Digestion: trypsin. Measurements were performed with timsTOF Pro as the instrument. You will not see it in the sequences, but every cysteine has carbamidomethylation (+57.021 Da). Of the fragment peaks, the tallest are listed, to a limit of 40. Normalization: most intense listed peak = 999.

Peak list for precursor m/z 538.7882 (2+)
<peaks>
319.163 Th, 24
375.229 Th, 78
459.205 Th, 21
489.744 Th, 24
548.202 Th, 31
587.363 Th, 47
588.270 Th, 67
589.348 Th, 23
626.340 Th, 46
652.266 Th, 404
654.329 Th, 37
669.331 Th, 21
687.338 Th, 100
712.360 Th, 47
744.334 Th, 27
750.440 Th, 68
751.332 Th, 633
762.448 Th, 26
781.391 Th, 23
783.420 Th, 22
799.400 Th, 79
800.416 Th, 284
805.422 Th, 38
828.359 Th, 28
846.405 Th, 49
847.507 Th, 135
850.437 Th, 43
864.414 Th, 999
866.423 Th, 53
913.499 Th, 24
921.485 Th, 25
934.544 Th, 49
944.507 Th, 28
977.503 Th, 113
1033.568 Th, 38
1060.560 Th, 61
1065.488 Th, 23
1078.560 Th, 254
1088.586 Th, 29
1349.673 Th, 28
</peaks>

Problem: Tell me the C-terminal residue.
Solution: Lysine, written K.

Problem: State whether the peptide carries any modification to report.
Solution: Yes, it carries oxidation on M7.

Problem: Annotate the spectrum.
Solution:
- 319.163: y3 +DGK
- 652.266: y6 +DAM[Oxidation]
- 751.332: y7 +V
- 864.414: y8 +L
- 977.503: y9 +I
- 588.270: y6-64
- 687.338: y7-64
- 800.416: y8-64
- 846.405: y8-18
- 913.499: y9-64

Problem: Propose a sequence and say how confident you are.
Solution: VILVDAM[Oxidation]DGK [99%]

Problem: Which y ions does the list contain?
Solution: y3, y6, y7, y8 and y9.

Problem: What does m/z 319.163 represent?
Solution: m/z 319.163 is assigned as y3, that is, the last 3 residues (DGK), charge 1+.

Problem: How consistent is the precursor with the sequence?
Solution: The m/z should be 538.7864 in theory, so the error is +3.2 ppm.

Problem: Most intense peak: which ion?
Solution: m/z 864.414 represents y8, namely the last 8 residues (LVDAMDGK), charge 1+.